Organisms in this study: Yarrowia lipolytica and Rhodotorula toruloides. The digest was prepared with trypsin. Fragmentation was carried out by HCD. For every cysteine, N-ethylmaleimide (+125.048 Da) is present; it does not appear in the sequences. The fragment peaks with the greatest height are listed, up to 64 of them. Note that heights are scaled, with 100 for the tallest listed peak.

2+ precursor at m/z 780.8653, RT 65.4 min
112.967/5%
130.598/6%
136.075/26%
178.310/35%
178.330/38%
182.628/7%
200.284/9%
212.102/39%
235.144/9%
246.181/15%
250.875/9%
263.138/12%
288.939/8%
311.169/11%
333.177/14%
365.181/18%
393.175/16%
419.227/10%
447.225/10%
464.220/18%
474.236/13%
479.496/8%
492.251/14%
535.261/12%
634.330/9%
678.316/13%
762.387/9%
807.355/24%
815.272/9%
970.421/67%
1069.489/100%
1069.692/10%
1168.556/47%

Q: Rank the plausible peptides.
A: GTAYVVYEDVMDAK (confident, 99%)

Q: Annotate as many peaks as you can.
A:
y9 1069.489
y8 970.421
y10 1168.556
b3-H2O 212.102
Y immonium 136.075
y7 807.355
a4 365.181
y4 464.220
b4 393.175
y3 333.177
b5 492.251
b5-H2O 474.236
y6 678.316
int YV 263.138
int YV-CO 235.144

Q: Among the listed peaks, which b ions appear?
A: b4 and b5.

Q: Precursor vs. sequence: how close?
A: With a calculated m/z of 780.8662, the error comes to -1.1 ppm.

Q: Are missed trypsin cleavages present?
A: None present.